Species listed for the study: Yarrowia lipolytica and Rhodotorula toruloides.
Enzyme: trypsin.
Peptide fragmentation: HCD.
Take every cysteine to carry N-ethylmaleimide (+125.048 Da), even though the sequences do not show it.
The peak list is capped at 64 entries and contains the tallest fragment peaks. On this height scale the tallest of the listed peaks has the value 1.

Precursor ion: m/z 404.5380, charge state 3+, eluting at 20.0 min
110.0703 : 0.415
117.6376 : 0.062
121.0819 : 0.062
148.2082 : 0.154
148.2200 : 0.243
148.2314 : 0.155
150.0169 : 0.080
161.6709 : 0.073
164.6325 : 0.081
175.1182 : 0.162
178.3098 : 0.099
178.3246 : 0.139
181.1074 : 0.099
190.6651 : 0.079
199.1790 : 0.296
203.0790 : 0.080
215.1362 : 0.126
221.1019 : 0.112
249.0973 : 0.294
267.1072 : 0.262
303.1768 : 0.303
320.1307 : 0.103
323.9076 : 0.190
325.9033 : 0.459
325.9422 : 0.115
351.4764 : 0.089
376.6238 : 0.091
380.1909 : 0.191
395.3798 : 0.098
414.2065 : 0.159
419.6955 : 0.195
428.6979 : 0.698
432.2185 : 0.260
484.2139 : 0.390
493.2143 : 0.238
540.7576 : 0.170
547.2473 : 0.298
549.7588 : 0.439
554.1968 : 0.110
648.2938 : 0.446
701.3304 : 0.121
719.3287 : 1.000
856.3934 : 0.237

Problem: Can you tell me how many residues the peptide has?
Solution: Number of residues: 10.

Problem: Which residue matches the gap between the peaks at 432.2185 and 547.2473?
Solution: Measured gap 115.0288 versus residue mass 115.0269: a match to aspartate (D).

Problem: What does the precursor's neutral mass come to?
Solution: 1210.592 Da. Working: subtract the proton mass 1.00728 from the m/z, then multiply by 3.

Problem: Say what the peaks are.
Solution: 175.1182: y1 +R, 303.1768: y2 +Q, 432.2185: y3 +E, 547.2473: y4 +D, 648.2938: y5 +T, 719.3287: y6 +A, 856.3934: y7 +H, 428.6979: y7^2, 493.2143: y8^2 +E, 549.7588: y9^2 +L, 414.2065: y3-H2O, 419.6955: y7-H2O^2, 484.2139: y8-H2O^2, 540.7576: y9-H2O^2, 199.1790: a2, 249.0973: internal EH-H2O, 267.1072: internal EH, 380.1909: internal LEH, 110.0703: Imm-H

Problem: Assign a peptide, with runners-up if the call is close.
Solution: LLEHATDEQR [99%]

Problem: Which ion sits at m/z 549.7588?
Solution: For m/z 549.7588, the assignment is y9^2: the last 9 residues (LEHATDEQR), charge 2+.

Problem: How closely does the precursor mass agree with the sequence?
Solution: Calc. m/z 404.5387, error -1.7 ppm.